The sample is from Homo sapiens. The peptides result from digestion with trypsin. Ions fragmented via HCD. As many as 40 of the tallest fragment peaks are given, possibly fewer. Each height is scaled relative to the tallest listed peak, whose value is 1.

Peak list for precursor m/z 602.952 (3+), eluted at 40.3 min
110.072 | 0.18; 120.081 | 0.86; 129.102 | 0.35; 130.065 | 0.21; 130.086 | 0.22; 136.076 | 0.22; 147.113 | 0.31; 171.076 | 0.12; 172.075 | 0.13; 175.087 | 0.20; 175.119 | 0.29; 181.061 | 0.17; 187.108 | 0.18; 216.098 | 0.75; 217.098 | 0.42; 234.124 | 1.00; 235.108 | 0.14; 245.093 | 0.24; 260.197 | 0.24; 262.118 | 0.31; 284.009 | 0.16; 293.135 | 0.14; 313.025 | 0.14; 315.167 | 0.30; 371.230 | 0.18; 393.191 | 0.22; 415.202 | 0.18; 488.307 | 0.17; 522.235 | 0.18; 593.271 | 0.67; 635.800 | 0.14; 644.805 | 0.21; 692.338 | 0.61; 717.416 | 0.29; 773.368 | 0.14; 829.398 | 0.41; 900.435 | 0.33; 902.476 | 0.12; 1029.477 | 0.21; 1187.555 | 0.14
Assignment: NFSGLTGTEAHVAESMR, 99%
Formula: C75H119N23O27S | Bonds covered: 11 of 16 | Protein match: Suppressor of cytokine signaling 6 (SOCS6, O14544) | Taxon: Homo sapiens
Assigned peaks: {"y1": 175.12, "y3": 393.19, "y4": 522.24, "y5": 593.27, "y6": 692.34, "y7": 829.40, "y7 2+": 415.20, "y8": 900.44, "y9": 1029.48, "y11": 1187.56, "y12 2+": 644.81, "y15 2+": 773.37, "b2": 262.12, "y12-H2O 2+": 635.80, "b2-NH3": 245.09, "a2": 234.12, "FS-H2O internal": 217.10, "FS internal": 235.11, "imm(H)": 110.07, "imm(F)": 120.08}